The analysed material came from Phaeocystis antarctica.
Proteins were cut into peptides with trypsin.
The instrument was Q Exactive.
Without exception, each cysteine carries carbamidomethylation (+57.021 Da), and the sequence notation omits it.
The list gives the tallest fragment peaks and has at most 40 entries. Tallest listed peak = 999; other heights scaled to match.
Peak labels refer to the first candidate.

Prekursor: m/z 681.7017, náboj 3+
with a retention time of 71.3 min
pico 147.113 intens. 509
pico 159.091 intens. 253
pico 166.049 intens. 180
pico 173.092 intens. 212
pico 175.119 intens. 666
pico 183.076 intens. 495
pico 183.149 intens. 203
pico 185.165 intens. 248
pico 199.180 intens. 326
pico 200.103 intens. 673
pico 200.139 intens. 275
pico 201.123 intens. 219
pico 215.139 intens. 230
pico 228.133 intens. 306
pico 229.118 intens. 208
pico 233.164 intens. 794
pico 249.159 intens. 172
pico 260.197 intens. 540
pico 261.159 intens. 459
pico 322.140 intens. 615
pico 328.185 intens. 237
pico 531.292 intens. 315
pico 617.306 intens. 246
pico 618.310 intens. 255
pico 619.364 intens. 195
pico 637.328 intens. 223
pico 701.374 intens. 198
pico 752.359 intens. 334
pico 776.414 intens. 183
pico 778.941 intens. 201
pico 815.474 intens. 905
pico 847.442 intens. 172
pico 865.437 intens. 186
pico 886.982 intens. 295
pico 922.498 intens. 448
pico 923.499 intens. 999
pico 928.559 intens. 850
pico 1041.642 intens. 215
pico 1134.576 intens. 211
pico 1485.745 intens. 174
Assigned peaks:
* 147.113 = y1
* 260.197 = y2
* 778.941 = y15(2+)
* 886.982 = y17(2+)
* 922.498 = y18(2+)
* 200.103 = b2
* 183.076 = b2-17
Sequences that fit: {"AQATDSGMAIRPLTAAEVLK": 0.90}
Modified residues: none
Calculated monoisotopic mass: 2042.0830 Da
Precursor mass error: +0.1 ppm
Bond coverage: 5 of 19
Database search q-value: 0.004
Taxon: Phaeocystis antarctica
Measured neutral mass: 2042.083 Da